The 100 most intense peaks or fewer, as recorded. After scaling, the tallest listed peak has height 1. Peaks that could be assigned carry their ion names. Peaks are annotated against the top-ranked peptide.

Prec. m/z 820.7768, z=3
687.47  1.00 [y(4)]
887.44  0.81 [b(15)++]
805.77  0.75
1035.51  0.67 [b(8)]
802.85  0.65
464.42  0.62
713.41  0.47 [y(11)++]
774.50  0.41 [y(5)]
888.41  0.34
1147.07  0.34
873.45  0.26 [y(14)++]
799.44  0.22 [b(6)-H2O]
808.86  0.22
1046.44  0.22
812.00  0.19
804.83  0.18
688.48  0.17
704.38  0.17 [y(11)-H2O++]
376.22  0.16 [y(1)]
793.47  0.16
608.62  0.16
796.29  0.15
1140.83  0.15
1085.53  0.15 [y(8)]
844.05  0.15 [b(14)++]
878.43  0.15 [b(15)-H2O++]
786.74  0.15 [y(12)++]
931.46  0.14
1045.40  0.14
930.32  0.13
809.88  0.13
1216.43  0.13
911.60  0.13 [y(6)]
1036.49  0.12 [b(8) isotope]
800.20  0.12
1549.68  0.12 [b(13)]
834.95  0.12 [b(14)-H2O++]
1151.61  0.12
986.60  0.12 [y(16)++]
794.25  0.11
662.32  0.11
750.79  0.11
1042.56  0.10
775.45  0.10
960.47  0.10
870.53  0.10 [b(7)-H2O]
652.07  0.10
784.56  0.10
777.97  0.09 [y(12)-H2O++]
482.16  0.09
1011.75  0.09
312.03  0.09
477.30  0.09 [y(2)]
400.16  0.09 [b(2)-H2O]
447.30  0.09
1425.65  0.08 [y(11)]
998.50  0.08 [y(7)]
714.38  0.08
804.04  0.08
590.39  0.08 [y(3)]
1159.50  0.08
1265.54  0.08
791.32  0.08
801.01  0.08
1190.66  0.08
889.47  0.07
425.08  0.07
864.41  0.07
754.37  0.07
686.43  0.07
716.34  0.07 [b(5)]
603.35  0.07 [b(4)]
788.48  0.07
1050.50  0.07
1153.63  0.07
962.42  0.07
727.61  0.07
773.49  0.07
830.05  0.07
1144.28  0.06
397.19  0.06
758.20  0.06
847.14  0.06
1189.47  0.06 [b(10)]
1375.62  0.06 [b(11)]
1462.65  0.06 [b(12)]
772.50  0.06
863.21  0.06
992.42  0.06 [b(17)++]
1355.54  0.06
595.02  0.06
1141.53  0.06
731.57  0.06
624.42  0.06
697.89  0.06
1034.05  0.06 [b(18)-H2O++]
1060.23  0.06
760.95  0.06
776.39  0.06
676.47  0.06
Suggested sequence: [+229.1629]-GMANLTAFPGWSSHSPLTK[+229.1629] [firm, 99%]
Elemental formula: C106[13C]8H176N26[15N]2O30S
Theoretical neutral mass: 2459.3037 Da
Mass error: +2.0 ppm
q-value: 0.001
Protein's organism: Homo sapiens
Residues whose order the peaks leave open: G1-A3, T6-A7, P9-G10

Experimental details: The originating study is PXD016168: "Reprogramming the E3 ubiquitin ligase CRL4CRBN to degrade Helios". Derived from Homo sapiens. Sample details: run type: fraction series; strain: Jurkat; material: cells; health: T-cell acute lymphoblastic leukemia cell line; time: 4 hours; tmt channels: vehicle (DMSO) x3, ALV1 1 µM, ALV2 1 µM; fraction: 4. Digested with trypsin. Acquired on Orbitrap Fusion Lumos with CID. The fragment scans are low resolution (about ±0.5 m/z).